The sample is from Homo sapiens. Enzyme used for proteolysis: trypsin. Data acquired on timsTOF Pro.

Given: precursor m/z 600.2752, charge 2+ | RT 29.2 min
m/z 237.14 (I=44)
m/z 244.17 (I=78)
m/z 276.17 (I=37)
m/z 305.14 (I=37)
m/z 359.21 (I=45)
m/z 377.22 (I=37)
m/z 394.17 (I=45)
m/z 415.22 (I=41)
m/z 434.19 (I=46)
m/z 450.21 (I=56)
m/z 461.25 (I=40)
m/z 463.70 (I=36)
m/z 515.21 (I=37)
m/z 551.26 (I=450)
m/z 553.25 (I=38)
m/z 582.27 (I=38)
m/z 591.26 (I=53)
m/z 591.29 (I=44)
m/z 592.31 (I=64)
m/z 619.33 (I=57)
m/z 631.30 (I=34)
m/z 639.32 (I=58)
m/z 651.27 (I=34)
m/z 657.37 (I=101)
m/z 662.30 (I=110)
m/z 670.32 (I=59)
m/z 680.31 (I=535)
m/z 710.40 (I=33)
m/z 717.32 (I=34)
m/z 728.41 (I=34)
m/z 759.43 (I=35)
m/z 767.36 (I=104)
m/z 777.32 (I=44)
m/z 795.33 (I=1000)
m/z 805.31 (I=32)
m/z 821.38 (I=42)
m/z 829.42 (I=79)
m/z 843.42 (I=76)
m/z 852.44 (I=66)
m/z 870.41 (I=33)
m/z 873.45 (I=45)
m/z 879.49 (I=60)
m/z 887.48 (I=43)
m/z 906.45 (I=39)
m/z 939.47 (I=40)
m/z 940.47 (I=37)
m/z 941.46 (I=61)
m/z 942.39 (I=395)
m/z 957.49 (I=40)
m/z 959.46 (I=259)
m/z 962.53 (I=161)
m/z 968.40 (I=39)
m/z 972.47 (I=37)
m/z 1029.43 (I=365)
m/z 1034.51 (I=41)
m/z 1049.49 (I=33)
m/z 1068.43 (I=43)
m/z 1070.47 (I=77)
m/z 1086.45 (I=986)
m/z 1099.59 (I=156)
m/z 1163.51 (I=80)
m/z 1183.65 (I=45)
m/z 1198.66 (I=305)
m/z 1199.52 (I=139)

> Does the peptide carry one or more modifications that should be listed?
Yes - propionamide on C8.

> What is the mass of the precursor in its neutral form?
The neutral mass is 1198.536 Da, from (m/z − 1.00728) × 2.

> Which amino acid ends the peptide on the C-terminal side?
Arginine, i.e. R.

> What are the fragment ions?
y(2) = 276.17; y(3) = 450.21; y(4) = 551.26; prec-H2O++ = 591.26; y(5)-H2O = 662.30; y(5) = 680.31; y(6)-H2O = 777.32; y(6) = 795.33; y(7) = 942.39; y(8) = 1029.43; y(9)-H2O = 1068.43; y(9) = 1086.45

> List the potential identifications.
IGSFDETC[Propionamide]TR (prob. 99%)

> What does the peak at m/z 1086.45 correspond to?
Peak at m/z 1086.45, assigned y(9): the last 9 residues (GSFDETCTR), charge 1+.